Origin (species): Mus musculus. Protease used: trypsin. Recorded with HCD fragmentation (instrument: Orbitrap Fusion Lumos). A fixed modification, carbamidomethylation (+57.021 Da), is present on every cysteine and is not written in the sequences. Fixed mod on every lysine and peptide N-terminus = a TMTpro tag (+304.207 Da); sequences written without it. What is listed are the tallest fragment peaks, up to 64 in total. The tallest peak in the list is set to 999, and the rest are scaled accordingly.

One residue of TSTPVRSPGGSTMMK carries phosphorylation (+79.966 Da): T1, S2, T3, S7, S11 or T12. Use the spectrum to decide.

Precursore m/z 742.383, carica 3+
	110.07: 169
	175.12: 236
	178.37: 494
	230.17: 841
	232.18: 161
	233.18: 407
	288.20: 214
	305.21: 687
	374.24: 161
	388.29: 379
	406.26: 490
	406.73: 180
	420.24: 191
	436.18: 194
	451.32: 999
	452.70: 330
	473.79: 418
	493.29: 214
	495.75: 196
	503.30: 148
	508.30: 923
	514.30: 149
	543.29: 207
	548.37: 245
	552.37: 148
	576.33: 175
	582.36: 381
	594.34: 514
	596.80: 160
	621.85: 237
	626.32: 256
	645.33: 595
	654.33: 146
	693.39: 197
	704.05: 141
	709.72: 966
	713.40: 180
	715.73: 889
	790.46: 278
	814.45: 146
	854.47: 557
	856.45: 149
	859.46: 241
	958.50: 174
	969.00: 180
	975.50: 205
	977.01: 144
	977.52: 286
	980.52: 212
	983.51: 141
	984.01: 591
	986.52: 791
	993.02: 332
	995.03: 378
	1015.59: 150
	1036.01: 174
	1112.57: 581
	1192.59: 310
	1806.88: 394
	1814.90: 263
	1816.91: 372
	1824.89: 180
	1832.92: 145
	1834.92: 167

The modification lies on S7, hence TSTPVRS(+79.97)PGGSTMMK. Agreement with b6(2+) at 473.79, b3 at 594.34 and b5 at 790.46 is found for S7 but not for T3. Judged by y6 at 958.50 and y8 at 1112.57, the fit is to S7 and not to S11. What is seen for b6(2+) at 473.79, b3 at 594.34 and b5 at 790.46 fits S7 and does not fit S2.

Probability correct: 99%
Peak identities: 305.21 whole tag | 406.26 b1 | 451.32 y1 | 473.79 b6(2+) | 493.29 b2 | 508.30 b7-H3PO4(2+) | 576.33 b3-H2O | 582.36 y2 | 594.34 b3 | 596.80 b8-H2O(2+) | 709.72 parent-H3PO4(3+) | 713.40 y3 | 790.46 b5 | 814.45 y4 | 958.50 y6 | 1015.59 b7-H3PO4 | 1112.57 y8